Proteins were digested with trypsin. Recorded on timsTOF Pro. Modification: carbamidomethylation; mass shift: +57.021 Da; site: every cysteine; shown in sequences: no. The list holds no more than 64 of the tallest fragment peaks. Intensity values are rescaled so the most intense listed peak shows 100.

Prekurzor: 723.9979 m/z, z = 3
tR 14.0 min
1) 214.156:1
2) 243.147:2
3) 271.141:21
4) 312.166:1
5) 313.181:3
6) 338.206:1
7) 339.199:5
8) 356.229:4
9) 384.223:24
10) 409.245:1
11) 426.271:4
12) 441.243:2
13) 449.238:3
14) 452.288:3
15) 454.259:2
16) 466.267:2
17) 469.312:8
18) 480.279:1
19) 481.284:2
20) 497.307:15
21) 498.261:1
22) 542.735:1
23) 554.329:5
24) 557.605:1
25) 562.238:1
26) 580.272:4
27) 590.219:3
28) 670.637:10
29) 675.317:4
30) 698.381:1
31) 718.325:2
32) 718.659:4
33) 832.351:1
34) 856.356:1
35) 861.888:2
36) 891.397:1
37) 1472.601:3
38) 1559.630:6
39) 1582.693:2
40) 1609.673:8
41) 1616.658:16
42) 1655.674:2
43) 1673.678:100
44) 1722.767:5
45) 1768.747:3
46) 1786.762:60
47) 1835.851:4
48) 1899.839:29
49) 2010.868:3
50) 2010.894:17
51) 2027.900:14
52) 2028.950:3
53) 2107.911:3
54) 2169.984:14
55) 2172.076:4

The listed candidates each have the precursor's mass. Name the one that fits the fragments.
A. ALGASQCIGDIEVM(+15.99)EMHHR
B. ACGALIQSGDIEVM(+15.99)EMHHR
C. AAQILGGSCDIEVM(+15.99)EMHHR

The answer is C.

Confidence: probable
Also possible: AAQILGGSCDIEVMEM(+15.99)HHR (unlikely)
Peaks accounted for for the first candidate:
  243.15 a3
  271.14 b3
  356.23 a4
  384.22 b4
  426.27 internal AQIL
  449.24 y3
  469.31 a5
  480.28 b5-NH3
  497.31 b5
  542.74 y8^2+
  554.33 b6
  580.27 y4
  698.38 b8
  718.33 parent-NH3^3+
  718.66 parent-NH3^3+ isotope
  856.36 y6
  1472.60 y11
  1559.63 y12
  1609.67 y14-CH4SO
  1616.66 y13
  1655.67 y14-H2O
  1673.68 y14
  1722.77 y15-CH4SO
  1768.75 y15-H2O
  1786.76 y15
  1835.85 y16-CH4SO
  1899.84 y16
  2010.89 y17-NH3
  2027.90 y17
  2169.98 parent